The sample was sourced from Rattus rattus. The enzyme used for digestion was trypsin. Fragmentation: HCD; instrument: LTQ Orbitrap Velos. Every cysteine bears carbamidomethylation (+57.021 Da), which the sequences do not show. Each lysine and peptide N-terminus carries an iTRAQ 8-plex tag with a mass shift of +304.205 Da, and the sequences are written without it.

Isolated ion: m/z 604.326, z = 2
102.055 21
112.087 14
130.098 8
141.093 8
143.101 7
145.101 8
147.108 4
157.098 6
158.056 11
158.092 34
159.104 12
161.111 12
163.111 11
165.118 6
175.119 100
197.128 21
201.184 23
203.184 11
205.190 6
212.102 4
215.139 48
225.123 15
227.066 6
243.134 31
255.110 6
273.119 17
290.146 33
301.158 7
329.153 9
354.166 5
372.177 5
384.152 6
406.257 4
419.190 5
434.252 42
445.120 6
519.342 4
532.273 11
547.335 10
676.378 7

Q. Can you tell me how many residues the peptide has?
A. Its length is 7 residues.

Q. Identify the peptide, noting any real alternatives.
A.
1) ELELEDR (confidence 0.99)

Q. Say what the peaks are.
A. {"175.119": "y(1)", "215.139": "int. LE-CO", "434.252": "b(1)", "158.092": "y(1)-NH3", "290.146": "y(2)", "243.134": "int. LE", "102.055": "immonium E", "273.119": "y(2)-NH3", "225.123": "int. LE-H2O", "112.087": "immonium R-NH3", "532.273": "y(4)", "547.335": "b(2)", "676.378": "b(3)", "372.177": "int. ELE", "354.166": "int. ELE-H2O", "419.190": "y(3)", "406.257": "a(1)", "519.342": "a(2)"}

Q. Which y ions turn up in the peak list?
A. y1, y2, y3 and y4.

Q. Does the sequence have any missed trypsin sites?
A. Count: 0.

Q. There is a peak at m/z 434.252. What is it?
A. The peak at m/z 434.252 is b(1): the first residue (E), charge 1+.